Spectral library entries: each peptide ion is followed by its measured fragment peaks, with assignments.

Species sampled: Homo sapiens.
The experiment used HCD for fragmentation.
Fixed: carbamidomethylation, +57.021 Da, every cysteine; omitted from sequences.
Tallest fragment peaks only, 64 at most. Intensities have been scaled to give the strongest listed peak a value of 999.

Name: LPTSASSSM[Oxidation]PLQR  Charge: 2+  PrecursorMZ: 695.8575
129.1028 251
143.9957 75
144.9297 73
164.9212 114
171.9819 83
172.1270 86
175.1197 203 y1
178.3884 88
183.1495 228 a2
192.2213 92
199.1076 287
211.1452 469 b2
221.4440 95
230.1504 120
283.0161 111
294.1488 157
294.9520 631
318.7234 115
407.4852 146
448.2217 530
452.2599 151
513.3148 560 y4
534.2802 679
605.3450 151
607.3143 431 y12-CH4SO^2
630.7830 139
639.3098 999 y12^2
662.8312 708
663.3310 781
663.8443 548
686.3190 190
686.8214 215
747.3993 181
770.4187 261 y7-CH4SO
834.4141 283 y7
857.4479 233 y8-CH4SO
877.4372 548
921.4429 602 y8
928.4794 153 y9-CH4SO
941.4518 203
992.4871 469 y9
1015.5087 504
1079.5187 569 y10
1095.4961 207
1116.5681 213 y11-CH4SO
1180.5557 547 y11
1359.1649 184
Est. probability: 99%